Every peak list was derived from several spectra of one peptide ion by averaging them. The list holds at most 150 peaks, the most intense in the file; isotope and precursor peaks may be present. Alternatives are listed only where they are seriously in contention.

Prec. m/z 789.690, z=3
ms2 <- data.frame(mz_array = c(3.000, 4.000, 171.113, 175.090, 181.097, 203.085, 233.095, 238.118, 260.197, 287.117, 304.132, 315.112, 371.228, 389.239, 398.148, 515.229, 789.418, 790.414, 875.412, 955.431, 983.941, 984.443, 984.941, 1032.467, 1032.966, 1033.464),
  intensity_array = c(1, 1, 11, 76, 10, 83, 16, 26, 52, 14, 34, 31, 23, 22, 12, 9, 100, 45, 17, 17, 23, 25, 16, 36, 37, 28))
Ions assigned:
m/z 260.197: y_2
m/z 389.239: y_3
m/z 875.412: y_15^2+
m/z 955.431: y_16^2+
m/z 983.941: y_17^2+
m/z 1032.467: y_18^2+
m/z 203.085: b_2
m/z 304.132: b_3
m/z 371.228: y_3-18
m/z 175.090: a_2
m/z 171.113: internal GL
m/z 233.095: internal MT
m/z 315.112: internal PGC[Carbamidomethyl]
m/z 515.229: internal PGC[Carbamidomethyl]TV
m/z 984.443: y_17^2+ 13C
m/z 984.941: y_17^2+ 13C2
m/z 1032.966: y_18^2+ 13C
m/z 1033.464: y_18^2+ 13C2
Leading candidate: AMTPGC[Carbamidomethyl]TVQAC[Carbamidomethyl]GLRDNMDELK - 90%
Modifications: carbamidomethylation on C6 and carbamidomethylation on C11
Chemical formula: C94H159N29O34S4
Share of listed intensity explained: 73%
Protein match: Peroxiredoxin Bcp (bcp, P0AE52)
Residues: 41-61
Organism: Escherichia coli

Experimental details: Organism(s): Escherichia coli. These are HCD spectra.